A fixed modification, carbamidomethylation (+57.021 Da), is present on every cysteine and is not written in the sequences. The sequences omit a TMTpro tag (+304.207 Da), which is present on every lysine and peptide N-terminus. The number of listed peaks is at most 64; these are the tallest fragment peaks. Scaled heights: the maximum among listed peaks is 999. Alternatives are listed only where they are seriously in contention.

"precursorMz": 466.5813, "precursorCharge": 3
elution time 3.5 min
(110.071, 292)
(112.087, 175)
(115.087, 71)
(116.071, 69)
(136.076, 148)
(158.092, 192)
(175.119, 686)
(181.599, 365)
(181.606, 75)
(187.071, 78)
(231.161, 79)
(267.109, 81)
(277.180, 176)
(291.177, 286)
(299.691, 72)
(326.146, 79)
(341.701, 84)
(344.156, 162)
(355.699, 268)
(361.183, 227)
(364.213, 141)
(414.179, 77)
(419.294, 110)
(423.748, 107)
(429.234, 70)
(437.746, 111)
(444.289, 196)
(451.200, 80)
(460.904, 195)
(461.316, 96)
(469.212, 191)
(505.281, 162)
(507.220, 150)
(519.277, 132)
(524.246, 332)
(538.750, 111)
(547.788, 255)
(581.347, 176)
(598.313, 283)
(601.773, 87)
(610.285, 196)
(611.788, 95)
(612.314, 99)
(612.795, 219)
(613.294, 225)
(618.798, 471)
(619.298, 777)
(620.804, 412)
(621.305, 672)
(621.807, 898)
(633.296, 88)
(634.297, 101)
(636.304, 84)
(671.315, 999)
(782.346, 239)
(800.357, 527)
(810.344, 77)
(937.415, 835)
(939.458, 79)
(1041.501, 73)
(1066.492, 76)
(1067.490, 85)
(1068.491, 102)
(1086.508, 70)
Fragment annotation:
m/z 175.119: y1
m/z 361.183: y3
m/z 524.246: y4
m/z 671.315: y5
m/z 800.357: y6
m/z 937.415: y7
m/z 469.212: y7^2
m/z 461.316: b1
m/z 231.161: b1^2
m/z 299.691: b2^2
m/z 364.213: b3^2
m/z 437.746: b4^2
m/z 519.277: b5^2
m/z 547.788: b6^2
m/z 612.314: b7^2
m/z 158.092: y1-NH3
m/z 344.156: y3-NH3
m/z 507.220: y4-NH3
m/z 782.346: y6-H2O
m/z 581.347: b2-NH3
m/z 291.177: b2-NH3^2
m/z 355.699: b3-NH3^2
m/z 429.234: b4-NH3^2
m/z 460.904: parent-NH3^3
m/z 187.071: internal-GE
m/z 267.109: internal-HE
m/z 414.179: internal-HEF
m/z 110.071: immonium H
m/z 112.087: immonium R-NH3
m/z 136.076: immonium Y
Matches: {"RHEFYGER": "99%"}
Mods: only the fixed ones | Molecular formula: C56[13C]7H93N17[15N]2O17 | Calculated mass: 1396.7172 Da | Cleavages seen: 7 of 7 | Protein's organism: Mus musculus | Observed mass: 1396.722 Da | Residues whose order the peaks leave open: none

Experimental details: Sample from Mus musculus. Recorded for this sample: multiplex: pooled TMTpro-16plex channels of mixed experimental conditions. Peptides were produced with trypsin as the protease. Mass spectrometer Orbitrap Eclipse, fragmentation HCD.